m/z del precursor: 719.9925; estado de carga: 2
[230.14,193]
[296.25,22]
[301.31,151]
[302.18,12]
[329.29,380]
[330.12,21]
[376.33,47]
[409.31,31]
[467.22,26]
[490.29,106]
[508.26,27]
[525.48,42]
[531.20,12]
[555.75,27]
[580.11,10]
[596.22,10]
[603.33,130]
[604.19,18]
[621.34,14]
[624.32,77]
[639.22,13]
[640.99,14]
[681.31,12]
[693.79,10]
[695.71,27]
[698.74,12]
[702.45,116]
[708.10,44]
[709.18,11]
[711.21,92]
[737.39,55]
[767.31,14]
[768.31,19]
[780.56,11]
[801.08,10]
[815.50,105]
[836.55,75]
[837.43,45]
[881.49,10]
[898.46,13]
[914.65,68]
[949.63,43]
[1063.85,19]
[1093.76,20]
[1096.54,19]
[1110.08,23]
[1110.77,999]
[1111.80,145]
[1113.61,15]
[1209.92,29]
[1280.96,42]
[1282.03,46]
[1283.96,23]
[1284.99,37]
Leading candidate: [+229.1629]-VPVVLVLNK[+229.1629] (prob. 99%)
Modifications: a TMT 6/10/11-plex tag on the N-terminus and a TMT 6/10/11-plex tag on K9 | Chemical formula: C63[13C]8H125N13[15N]2O15 | Precursor error: +1.1 ppm | Explained intensity: 78% | Species: Paratrimastix pyriformis | Residues the ladder does not order: P2-V3
Peak labels:
- 301.31: a1
- 329.29: b1
- 376.33: y1
- 409.31: b2-17
- 490.29: y2
- 508.26: b3-17
- 525.48: b3
- 555.75: y8^2+
- 603.33: y3
- 604.19: y3 isotope
- 624.32: b4
- 702.45: y4
- 711.21: precursor-18^2+
- 737.39: b5
- 815.50: y5
- 836.55: b6
- 837.43: b6 isotope
- 914.65: y6
- 949.63: b7
- 1093.76: y8-17
- 1110.77: y8
- 1111.80: y8 isotope

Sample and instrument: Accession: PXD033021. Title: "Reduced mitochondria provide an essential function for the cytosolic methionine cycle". The sample is from Paratrimastix pyriformis. Peptides were produced with trypsin as the protease. Acquisition: CID on Orbitrap Fusion. Expect fragment mass errors of up to 0.5 m/z.